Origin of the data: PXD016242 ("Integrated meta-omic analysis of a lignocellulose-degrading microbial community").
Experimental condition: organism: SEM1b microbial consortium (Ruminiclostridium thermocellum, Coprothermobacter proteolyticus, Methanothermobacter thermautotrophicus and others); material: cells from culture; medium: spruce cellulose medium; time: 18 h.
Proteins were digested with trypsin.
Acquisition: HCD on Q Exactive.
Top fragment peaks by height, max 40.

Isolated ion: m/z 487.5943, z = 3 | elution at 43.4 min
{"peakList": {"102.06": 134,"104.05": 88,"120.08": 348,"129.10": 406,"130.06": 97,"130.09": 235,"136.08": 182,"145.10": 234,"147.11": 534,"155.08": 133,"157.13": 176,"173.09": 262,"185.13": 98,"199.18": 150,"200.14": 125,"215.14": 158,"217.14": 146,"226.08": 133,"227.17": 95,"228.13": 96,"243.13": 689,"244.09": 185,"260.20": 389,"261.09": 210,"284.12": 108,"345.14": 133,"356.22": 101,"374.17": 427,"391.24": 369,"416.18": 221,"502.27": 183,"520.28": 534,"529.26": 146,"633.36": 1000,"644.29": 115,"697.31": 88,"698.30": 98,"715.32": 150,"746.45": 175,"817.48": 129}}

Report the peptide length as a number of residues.
It contains 13 residues.

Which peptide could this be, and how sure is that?
ATENIDAIIEMIK
Certainty: 0.99
Also possible: -

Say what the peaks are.
633.36  y5
243.13  int IE
520.28  y4
147.11  y1
374.17  int IEM
129.10  y1-18
260.20  y2
391.24  y3
173.09  b2
130.09  y1-17
145.10  a2
416.18  b4
261.09  int EM
244.09  int EN
502.27  y4-18
157.13  int AI-28
746.45  y6
215.14  int IE-28
199.18  int II-28
715.32  b7
529.26  b5
102.06  E immonium
226.08  int EN-18
155.08  b2-18
345.14  int TEN
817.48  y7
200.14  int NI-28
644.29  b6
284.12  b3-18
356.22  int IIE
698.30  b7-17
185.13  int AI
228.13  int NI
227.17  int II
697.31  b7-18
104.05  M immonium

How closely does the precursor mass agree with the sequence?
m/z (calc) = 487.5937; error = +1.3 ppm.